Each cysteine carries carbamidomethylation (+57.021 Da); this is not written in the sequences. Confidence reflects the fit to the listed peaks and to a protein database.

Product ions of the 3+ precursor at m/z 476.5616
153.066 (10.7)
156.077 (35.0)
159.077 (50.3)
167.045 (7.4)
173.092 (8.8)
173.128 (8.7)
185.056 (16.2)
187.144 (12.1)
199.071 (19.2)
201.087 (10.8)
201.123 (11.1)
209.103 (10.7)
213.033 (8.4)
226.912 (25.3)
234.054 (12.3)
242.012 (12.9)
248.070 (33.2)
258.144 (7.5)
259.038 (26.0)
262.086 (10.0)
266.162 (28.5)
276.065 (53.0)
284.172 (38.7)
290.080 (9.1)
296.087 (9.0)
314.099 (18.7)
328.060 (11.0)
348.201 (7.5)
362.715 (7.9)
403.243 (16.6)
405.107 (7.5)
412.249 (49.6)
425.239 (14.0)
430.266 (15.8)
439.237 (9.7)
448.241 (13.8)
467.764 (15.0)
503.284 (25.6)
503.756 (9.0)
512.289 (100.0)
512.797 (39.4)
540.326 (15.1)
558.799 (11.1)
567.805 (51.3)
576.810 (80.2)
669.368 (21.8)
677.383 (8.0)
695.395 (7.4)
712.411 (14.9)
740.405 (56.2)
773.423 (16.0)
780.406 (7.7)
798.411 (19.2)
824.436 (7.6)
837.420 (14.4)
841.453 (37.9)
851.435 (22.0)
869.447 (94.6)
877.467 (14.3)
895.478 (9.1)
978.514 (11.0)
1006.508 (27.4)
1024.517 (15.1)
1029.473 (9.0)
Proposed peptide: DCEAEVRAAAAHK (prob. 0.90)
PTMs: only the fixed ones
Error: +0.5 ppm
Share of listed intensity explained: 35%
Backbone bonds with an ion: 5 of 12
Neutral mass: 1426.663 Da
Residues the ladder does not order: D1-C2, A4-E5, R7-A11, H12-K13
Fragment annotation:
m/z 248.070: a(2)
m/z 266.162: y(2)-H2O
m/z 276.065: b(2)
m/z 284.172: y(2)
m/z 362.715: y(7)²⁺
m/z 405.107: b(3)
m/z 412.249: y(8)²⁺
m/z 467.764: y(9)-H2O²⁺
m/z 503.284: y(10)-H2O²⁺
m/z 512.289: y(10)²⁺
m/z 567.805: y(11)-H2O²⁺
m/z 576.810: y(11)²⁺

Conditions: Digestion protease: trypsin. Setup: Orbitrap Exploris 480, HCD.